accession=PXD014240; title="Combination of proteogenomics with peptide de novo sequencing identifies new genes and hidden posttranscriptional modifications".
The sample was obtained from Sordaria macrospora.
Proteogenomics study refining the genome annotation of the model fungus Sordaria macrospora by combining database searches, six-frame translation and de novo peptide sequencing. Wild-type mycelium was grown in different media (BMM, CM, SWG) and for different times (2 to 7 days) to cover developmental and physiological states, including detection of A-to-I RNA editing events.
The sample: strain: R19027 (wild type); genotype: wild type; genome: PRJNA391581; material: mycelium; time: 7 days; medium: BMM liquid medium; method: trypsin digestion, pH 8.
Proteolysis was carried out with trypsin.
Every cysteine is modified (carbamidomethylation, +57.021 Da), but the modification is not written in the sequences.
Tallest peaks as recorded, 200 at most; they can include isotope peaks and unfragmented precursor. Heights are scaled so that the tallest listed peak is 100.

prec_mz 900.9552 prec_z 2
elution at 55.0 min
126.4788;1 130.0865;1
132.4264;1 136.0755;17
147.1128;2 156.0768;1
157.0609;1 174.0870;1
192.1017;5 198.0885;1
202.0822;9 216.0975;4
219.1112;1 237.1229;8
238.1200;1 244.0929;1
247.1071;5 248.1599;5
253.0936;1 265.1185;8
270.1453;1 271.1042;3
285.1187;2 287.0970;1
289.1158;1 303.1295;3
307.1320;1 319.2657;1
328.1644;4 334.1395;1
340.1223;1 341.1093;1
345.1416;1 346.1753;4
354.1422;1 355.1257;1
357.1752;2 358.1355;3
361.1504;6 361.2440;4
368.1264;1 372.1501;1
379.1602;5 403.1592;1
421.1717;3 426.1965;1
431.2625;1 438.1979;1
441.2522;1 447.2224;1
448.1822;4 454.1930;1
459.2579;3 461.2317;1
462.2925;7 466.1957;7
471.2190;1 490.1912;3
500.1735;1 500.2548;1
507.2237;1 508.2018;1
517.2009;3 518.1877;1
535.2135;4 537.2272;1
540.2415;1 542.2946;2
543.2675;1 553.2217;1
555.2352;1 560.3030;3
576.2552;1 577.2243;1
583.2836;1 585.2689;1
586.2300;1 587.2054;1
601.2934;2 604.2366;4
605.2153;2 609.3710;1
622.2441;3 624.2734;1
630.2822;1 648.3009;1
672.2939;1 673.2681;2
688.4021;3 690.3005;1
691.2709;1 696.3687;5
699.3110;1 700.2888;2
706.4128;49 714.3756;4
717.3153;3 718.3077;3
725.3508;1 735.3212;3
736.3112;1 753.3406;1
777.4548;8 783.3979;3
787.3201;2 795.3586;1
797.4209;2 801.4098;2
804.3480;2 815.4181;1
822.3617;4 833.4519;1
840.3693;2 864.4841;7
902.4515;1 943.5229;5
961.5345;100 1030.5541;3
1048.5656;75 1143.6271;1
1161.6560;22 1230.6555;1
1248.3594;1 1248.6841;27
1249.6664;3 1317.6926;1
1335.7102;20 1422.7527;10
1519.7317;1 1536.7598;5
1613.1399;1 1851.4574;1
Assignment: YTNSSSLSPSAPFTLTK (0.99)
Modifications: none | Elemental formula: C80H125N19O28 | Mass error: +0.9 ppm | Protein: EKC/KEOPS complex subunit GON7 (SMACR_02301, A0A8S8ZZX4) | Protein positions: 78-94 | Organism: Sordaria macrospora | Order taken from the database: Y1-T2, P12-F13
Interpreted peaks: y(9) (961.5345); y(10) (1048.5656); y(6) (706.4128); y(12) (1248.6841); y(11) (1161.6560); y(13) (1335.7102); Imm-Y (136.0755); y(14) (1422.7527); int. NS (202.0822); b(2) (265.1185); y(7) (777.4548); a(2) (237.1229); y(4) (462.2925); b(4) (466.1957); y(8) (864.4841); b(3)-H2O (361.1504); y(2) (248.1599); b(2)-H2O (247.1071); y(9)-H2O (943.5229); b(3) (379.1602); b(4)-H2O (448.1822); b(5)-H2O (535.2135); int. TN (216.0975); y(3) (361.2440); int. PFT-H2O (328.1644); int. PFT (346.1753); b(8)-H2O (822.3617); y(6)-H2O (688.4021); y(10)-H2O (1030.5541); b(7)-H2O (735.3212); b(6)-H2O (622.2441); int. NSS-H2O (271.1042); int. PFTL (459.2579); int. TNS (303.1295); y(1) (147.1128); int. PSAPFT (601.2934); b(8) (840.3693); int. TNS-H2O (285.1187); b(5) (553.2217); y(11)-H2O (1143.6271); b(7)-NH3 (736.3112); int. NS-CO (174.0870); int. NSS (289.1158); y(13)-H2O (1317.6926); a(7) (725.3508); a(4) (438.1979); b(7) (753.3406); y(1)-NH3 (130.0865); int. TN-H2O (198.0885)